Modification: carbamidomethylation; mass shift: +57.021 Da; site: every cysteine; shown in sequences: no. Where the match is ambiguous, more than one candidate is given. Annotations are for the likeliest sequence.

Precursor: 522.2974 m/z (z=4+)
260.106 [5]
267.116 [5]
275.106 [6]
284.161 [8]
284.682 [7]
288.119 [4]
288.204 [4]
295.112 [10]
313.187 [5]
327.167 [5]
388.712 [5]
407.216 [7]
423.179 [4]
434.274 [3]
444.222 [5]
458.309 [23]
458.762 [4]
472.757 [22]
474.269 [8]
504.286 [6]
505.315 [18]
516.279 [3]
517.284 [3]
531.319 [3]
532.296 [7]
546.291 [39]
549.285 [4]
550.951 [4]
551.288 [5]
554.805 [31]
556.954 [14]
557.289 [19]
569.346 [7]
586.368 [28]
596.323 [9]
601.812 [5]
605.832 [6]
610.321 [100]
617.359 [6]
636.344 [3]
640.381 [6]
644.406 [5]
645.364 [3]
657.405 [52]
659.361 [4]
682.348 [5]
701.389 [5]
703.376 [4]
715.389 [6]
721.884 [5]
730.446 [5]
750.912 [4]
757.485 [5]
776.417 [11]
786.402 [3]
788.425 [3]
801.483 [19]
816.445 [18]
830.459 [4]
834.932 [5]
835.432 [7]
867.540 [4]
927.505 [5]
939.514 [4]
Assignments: {"288.204": "y2", "458.309": "y4", "586.368": "y5", "657.405": "y6", "867.540": "y8", "434.274": "y8++", "776.417": "b7", "388.712": "b7++", "472.757": "b9++", "546.291": "b10++", "610.321": "b11++", "407.216": "b11+++", "715.389": "b13++", "750.912": "b14++", "569.346": "y5-NH3", "640.381": "y6-NH3", "601.812": "b11-NH3++", "834.932": "b16-NH3++", "444.222": "int PAFQ", "835.432": "b16-NH3++ isotope"}
Possible identities:
* LRPSANHPAFQPLAQGLLR (90%)
Formula: C94H152N30O24
Monoisotopic mass: 2085.1596 Da
Precursor error: +0.4 ppm
Protein's organism: Myxococcus xanthus
Another precursor seems to contribute: LQALISEIR (2+, m/z 521.82): b3 313.187, y5 617.359, y6 730.446, y7 801.483

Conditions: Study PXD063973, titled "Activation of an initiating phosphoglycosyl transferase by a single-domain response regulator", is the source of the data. The analysed material came from Myxococcus xanthus DK 1622. The sample: strain: DK1622 background; material: cells. Proteolysis was carried out with trypsin. Acquisition details: instrument Orbitrap Exploris 480, fragmentation HCD.